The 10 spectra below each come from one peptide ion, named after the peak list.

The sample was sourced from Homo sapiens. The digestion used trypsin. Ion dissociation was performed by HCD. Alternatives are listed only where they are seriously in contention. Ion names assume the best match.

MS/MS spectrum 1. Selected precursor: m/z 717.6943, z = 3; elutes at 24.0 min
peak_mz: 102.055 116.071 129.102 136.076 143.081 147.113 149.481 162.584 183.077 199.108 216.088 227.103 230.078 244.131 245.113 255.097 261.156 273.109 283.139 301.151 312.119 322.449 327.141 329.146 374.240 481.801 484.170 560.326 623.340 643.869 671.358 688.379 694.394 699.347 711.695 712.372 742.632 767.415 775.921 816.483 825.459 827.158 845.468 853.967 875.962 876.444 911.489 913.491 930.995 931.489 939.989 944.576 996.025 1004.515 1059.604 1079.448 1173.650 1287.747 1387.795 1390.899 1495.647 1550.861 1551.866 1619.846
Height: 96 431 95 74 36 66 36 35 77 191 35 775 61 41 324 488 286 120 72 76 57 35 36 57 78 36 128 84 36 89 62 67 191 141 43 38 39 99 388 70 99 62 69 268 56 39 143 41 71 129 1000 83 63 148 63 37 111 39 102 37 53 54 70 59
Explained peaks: 102.055 imm(E) | 116.071 a1 | 129.102 y1-H2O | 136.076 imm(Y) | 147.113 y1 | 230.078 ND internal | 244.131 y2-NH3 | 245.113 a2 | 255.097 b2-H2O | 261.156 y2 | 273.109 b2 | 312.119 b3-H2O | 329.146 GDGV internal | 374.240 y3 | 484.170 b5-H2O | 560.326 y4 | 643.869 y10 2+ | 671.358 y5-NH3 | 688.379 y5 | 694.394 y11 2+ | 711.695 precursor-H2O 3+ | 767.415 y12-NH3 2+ | 775.921 y12 2+ | 816.483 y6 | 825.459 y13 2+ | 845.468 y14-NH3 2+ | 853.967 y14 2+ | 911.489 y15 2+ | 930.995 y16-H2O 2+ | 931.489 y16-NH3 2+ | 939.989 y16 2+ | 944.576 y7 | 1004.515 y17 2+ | 1059.604 y8 | 1173.650 y9 | 1387.795 y11 | 1550.861 y12 | 1551.866 y12 iso1
Putative peptide: [Acetyl]-TEGDGVYTLNDKKQWINK
Estimated probability: 0.99
Modified residues: acetylation on the N-terminus | Calculated monoisotopic mass: 2150.0644 Da | Backbone bonds with an ion: 17 of 17

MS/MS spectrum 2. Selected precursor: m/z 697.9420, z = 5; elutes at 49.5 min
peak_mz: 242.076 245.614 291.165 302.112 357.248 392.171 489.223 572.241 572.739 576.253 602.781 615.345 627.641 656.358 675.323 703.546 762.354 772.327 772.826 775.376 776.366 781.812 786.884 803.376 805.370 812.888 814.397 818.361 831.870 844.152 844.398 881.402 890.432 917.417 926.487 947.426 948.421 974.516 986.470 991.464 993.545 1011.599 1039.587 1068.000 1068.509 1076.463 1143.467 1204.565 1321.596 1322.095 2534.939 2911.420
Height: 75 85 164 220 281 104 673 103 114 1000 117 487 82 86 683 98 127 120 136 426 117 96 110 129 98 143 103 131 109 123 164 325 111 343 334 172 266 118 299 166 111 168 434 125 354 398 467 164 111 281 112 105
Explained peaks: 291.165 y3 | 602.781 y11 2+ | 615.345 y6 | 675.323 y30 5+ | 775.376 y7 | 805.370 y14 2+ | 881.402 y23 3+ | 947.426 y9 | 986.470 y17 2+ | 1068.000 y18 2+ | 1076.463 y10 | 1204.565 y11 | 1321.596 y23 2+ | 1322.095 y23 2+ iso1
Putative peptide: ITEATKTVGSDTFYSFKYEIKEGDC[Carbamidomethyl]PVQSGK
Estimated probability: 0.90
Modified residues: carbamidomethylation on C25 | Calculated monoisotopic mass: 3484.6708 Da | Backbone bonds with an ion: 11 of 30 | Taxon: Homo sapiens

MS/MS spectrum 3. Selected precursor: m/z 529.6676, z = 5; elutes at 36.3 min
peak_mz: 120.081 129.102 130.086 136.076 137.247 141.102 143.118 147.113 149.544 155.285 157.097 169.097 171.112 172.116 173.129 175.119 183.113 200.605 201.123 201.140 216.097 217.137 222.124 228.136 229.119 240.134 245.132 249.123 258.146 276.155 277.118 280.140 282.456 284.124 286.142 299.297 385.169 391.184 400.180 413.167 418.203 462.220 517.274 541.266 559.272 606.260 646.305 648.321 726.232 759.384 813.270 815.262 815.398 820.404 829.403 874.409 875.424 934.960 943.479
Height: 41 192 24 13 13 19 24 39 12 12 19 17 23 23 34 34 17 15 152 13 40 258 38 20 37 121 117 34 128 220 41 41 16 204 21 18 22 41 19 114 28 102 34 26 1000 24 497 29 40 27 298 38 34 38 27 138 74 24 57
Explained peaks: 129.102 y1-H2O | 130.086 y1-NH3 | 141.102 PA-CO internal | 143.118 GL-CO internal | 147.113 y1 | 157.097 GV internal | 169.097 PA internal | 171.112 GL internal | 173.129 VT-CO internal | 183.113 VT-H2O internal | 201.123 VT internal | 216.097 TN internal | 229.119 LD internal | 240.134 b2-H2O | 258.146 b2 | 276.155 y2 | 280.140 y5 2+ | 284.124 PAD internal | 286.142 GLD internal | 385.169 b4-NH3 | 391.184 y3 | 400.180 NGLD internal | 413.167 PADE internal | 462.220 y4 | 541.266 y5-H2O | 559.272 y5 | 646.305 y6 | 759.384 y7 | 820.404 b16-H2O 2+ | 829.403 b16 2+ | 874.409 y8 | 934.960 b18-NH3 2+ | 943.479 b18 2+
Putative peptide: EKGSGREEEKGVVTNGLDLSPADEK
Estimated probability: 0.90
Modified residues: none | Calculated monoisotopic mass: 2643.2988 Da | Backbone bonds with an ion: 10 of 24 | Taxon: Homo sapiens

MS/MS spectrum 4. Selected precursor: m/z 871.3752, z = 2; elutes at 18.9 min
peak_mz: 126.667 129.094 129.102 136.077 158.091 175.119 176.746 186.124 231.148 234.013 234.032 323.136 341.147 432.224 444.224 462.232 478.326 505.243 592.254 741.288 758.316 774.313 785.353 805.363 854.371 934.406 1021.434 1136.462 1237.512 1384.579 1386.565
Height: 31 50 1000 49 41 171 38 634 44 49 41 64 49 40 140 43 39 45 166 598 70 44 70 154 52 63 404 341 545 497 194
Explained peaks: 158.091 y1-NH3 | 175.119 y1 | 186.124 GK internal | 341.147 b3-NH3 | 432.224 y3 | 505.243 b4 | 592.254 y4 | 785.353 y13 2+ | 805.363 y6 | 934.406 y7 | 1021.434 y8 | 1136.462 y9 | 1237.512 y10 | 1384.579 y11
Putative peptide: [Carbamyl]-EGKFTDSENVC[Carbamidomethyl]QER
Estimated probability: 0.99
Modified residues: carbamylation on the N-terminus and carbamidomethylation on C11 | Calculated monoisotopic mass: 1740.7373 Da | Backbone bonds with an ion: 10 of 13 | Taxon: Homo sapiens

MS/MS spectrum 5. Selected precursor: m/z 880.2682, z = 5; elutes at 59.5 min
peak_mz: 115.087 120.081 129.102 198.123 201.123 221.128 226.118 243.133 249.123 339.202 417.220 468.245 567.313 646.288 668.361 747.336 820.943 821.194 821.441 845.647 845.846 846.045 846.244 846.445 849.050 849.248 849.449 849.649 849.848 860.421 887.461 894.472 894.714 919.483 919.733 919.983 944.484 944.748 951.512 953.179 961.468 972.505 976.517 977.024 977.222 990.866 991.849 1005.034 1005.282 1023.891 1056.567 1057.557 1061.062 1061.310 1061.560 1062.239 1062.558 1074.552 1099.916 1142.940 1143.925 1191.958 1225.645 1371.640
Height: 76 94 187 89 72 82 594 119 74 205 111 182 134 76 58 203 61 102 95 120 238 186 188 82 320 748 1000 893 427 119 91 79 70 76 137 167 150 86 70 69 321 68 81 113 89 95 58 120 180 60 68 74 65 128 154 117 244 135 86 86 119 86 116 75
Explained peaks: 120.081 imm(F) | 129.102 a2 | 417.220 y3 | 646.288 y5 | 747.336 y6 | 849.050 y38 5+ | 849.248 y38 5+ iso1 | 849.449 y38 5+ iso2 | 849.649 y38 5+ iso3 | 860.421 y7 | 887.461 y16 2+ | 894.472 b25 3+ | 951.512 y17 2+ | 961.468 y8 | 990.866 y27 3+ | 1023.891 y28 3+ | 1062.239 y29 3+ | 1074.552 y9 | 1099.916 y30 3+ | 1142.940 y31 3+ | 1191.958 y32 3+ | 1225.645 y33 3+
Putative peptide: GVPQIEVTFEIDVNGILRVTAEDKGTGNKNKITITNDQNR
Estimated probability: 0.90
Modified residues: none | Calculated monoisotopic mass: 4396.2987 Da | Backbone bonds with an ion: 17 of 39 | Taxon: Homo sapiens

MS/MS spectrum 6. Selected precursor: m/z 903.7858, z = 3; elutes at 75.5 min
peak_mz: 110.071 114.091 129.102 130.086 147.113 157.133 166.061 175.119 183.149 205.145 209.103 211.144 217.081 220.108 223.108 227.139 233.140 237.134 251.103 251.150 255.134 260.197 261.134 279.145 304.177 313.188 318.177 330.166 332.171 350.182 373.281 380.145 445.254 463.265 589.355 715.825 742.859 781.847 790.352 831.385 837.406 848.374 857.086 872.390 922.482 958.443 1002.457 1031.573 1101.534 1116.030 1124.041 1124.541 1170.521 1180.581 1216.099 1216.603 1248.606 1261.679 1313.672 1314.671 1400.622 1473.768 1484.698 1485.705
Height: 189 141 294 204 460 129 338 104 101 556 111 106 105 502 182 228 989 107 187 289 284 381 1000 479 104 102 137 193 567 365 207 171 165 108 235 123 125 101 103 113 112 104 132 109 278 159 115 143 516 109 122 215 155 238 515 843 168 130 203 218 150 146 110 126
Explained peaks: 110.071 imm(H) | 114.091 a1 | 129.102 y1-H2O | 130.086 y1-NH3 | 147.113 y1 | 209.103 HA internal | 217.081 SE internal | 251.150 a2 | 260.197 y2 | 261.134 b2-H2O | 279.145 b2 | 313.188 AIQ internal | 330.166 SEL internal | 332.171 b3-H2O | 350.182 b3 | 373.281 y3 | 445.254 b4-H2O | 463.265 b4 | 589.355 y5 | 715.825 b12-H2O 2+ | 781.847 b13-NH3 2+ | 790.352 b13 2+ | 848.374 b7-H2O | 922.482 y16 2+ | 1002.457 b17-H2O 2+ | 1031.573 y9 | 1124.041 y19 2+ | 1124.541 y19 2+ iso1 | 1180.581 y20 2+ | 1216.099 y21 2+ | 1216.603 y21 2+ iso1 | 1261.679 y11 | 1473.768 y13
Putative peptide: [Acetyl]-VHAIQC[Carbamidomethyl]DVRDPDMVQNTVSELIK
Estimated probability: 0.99
Modified residues: acetylation on the N-terminus and carbamidomethylation on C6 | Calculated monoisotopic mass: 2708.3262 Da | Backbone bonds with an ion: 12 of 22 | Taxon: Homo sapiens

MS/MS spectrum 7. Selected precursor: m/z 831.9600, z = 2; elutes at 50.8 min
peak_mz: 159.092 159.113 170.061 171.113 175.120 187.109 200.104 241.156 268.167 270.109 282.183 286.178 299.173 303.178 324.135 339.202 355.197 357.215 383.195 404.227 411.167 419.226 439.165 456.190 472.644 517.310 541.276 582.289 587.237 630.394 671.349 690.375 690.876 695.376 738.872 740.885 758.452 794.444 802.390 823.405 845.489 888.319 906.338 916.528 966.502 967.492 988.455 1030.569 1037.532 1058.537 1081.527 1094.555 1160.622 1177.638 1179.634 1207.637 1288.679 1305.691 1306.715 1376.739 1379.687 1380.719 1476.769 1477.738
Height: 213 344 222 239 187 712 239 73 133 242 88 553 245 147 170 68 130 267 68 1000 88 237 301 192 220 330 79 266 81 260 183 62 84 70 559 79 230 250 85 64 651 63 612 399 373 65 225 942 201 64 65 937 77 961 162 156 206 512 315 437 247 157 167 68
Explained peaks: 159.113 a2 | 171.113 VA internal | 175.120 y1 | 187.109 b2 | 268.167 b3-H2O | 286.178 b3 | 303.178 y2 | 339.202 b4-H2O | 357.215 b4 | 404.227 y3 | 517.310 y4 | 630.394 y5 | 758.452 y6 | 845.489 y7 | 916.528 y8 | 1030.569 y9 | 1177.638 y10
Putative peptide: SVVAKFNASQLITQR via the M+1 peak
Estimated probability: 0.90
Modified residues: none | Calculated monoisotopic mass: 1660.9261 Da | Backbone bonds with an ion: 13 of 14 | Taxon: Homo sapiens

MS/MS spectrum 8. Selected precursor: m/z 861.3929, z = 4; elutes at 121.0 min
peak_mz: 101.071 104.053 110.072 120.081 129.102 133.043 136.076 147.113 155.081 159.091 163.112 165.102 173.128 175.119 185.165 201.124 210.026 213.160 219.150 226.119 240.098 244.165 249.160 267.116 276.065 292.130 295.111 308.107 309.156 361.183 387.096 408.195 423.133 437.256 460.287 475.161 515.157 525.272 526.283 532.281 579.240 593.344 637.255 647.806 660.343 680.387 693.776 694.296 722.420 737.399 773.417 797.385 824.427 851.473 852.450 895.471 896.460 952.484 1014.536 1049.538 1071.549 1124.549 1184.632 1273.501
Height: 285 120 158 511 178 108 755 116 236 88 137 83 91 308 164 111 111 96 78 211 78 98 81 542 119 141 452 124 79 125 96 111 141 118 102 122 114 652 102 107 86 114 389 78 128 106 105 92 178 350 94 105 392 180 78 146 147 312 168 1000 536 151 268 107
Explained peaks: 101.071 imm(Q) | 120.081 imm(F) | 133.043 imm(C(cam)) | 136.076 imm(Y) | 155.081 PG internal | 175.119 y1 | 226.119 QP internal | 276.065 C[Carbamidomethyl]D internal | 292.130 YQ internal | 308.107 b2 | 423.133 b3 | 437.256 y3 | 475.161 QC[Carbamidomethyl]DA internal | 525.272 y11 2+ | 593.344 y5 | 637.255 b10 2+ | 737.399 y7 | 824.427 y8 | 895.471 y9 | 952.484 y10 | 1049.538 y11 | 1273.501 b10
Putative peptide: FC[Carbamidomethyl]DVKDETYDLLYQQC[Carbamidomethyl]DAQPGASGSGVYVR via the M+1 peak
Estimated probability: 0.90
Modified residues: carbamidomethylation on C2 and carbamidomethylation on C16 | Calculated monoisotopic mass: 3440.5289 Da | Backbone bonds with an ion: 11 of 29 | Taxon: Homo sapiens

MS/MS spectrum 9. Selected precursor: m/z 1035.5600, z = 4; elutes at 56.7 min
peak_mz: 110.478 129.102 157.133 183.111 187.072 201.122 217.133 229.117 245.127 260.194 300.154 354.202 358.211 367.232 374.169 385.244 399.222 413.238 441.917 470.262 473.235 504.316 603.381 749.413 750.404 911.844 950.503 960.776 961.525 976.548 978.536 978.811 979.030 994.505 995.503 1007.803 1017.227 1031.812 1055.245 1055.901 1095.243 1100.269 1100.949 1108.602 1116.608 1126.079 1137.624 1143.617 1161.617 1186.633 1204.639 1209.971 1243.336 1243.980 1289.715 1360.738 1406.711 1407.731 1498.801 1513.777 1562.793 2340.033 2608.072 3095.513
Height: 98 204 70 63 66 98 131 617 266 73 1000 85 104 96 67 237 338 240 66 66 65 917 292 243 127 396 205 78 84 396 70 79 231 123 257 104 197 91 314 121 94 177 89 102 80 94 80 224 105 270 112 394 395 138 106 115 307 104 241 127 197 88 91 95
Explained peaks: 129.102 y1-H2O | 187.072 DA internal | 201.122 a2 | 217.133 PF-CO internal | 229.117 b2 | 245.127 PF internal | 260.194 y2 | 300.154 b3 | 358.211 PFL internal | 374.169 PFE internal | 385.244 a4 | 399.222 DALV internal | 413.238 b4 | 473.235 PFEV internal | 504.316 y4 | 603.381 y5 | 749.413 y13 2+ | 911.844 y24 3+ | 960.776 y34 4+ | 976.548 y8 | 978.536 y35 4+ | 1100.269 y29 3+ | 1209.971 y32 3+ | 1289.715 y11 | 1406.711 b13
Putative peptide: LDALVAEEHLTVDARVYSYALALKHANAKPFEVPFLK
Estimated probability: 0.90
Modified residues: none | Calculated monoisotopic mass: 4138.2255 Da | Backbone bonds with an ion: 12 of 36 | Taxon: Homo sapiens

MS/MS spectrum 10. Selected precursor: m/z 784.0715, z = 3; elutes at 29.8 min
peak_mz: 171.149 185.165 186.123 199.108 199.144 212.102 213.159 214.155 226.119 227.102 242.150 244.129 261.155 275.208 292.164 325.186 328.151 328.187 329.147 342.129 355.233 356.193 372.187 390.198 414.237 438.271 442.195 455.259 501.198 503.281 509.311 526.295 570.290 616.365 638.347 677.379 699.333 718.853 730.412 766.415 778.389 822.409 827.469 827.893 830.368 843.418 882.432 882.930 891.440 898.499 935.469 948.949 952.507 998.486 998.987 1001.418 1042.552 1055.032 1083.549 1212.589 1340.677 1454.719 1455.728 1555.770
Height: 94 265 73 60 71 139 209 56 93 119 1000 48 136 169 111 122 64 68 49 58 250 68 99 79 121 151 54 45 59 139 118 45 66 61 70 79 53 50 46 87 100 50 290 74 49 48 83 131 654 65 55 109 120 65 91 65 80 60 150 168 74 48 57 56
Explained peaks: 185.165 VI-CO internal | 199.108 PE-CO internal | 213.159 VI internal | 214.155 a2 | 227.102 PE internal | 242.150 b2 | 275.208 y2 | 292.164 YK internal | 328.151 PET internal | 328.187 IVD internal | 329.147 QEA internal | 342.129 DPE internal | 355.233 b3 | 372.187 NKE internal | 438.271 y3 | 442.195 PETN internal | 509.311 y4 | 570.290 PETNK internal | 638.347 y5 | 699.333 PETNKE internal | 718.853 y12-H2O 2+ | 766.415 y6 | 778.389 y13 2+ | 882.432 y15-H2O 2+ | 882.930 y15-NH3 2+ | 891.440 y15 2+ | 935.469 y8-NH3 | 948.949 y16 2+ | 952.507 y8 | 998.486 y17 2+ | 998.987 y17 2+ iso1 | 1055.032 y18 2+ | 1083.549 y9 | 1212.589 y10 | 1340.677 y11 | 1454.719 y12 | 1455.728 y12 iso1 | 1555.770 y13
Putative peptide: [Carbamyl]-VVIVDPETNKEMSVQEAYKK
Estimated probability: 0.99
Modified residues: carbamylation on the N-terminus | Calculated monoisotopic mass: 2349.1886 Da | Backbone bonds with an ion: 15 of 19 | Taxon: Homo sapiens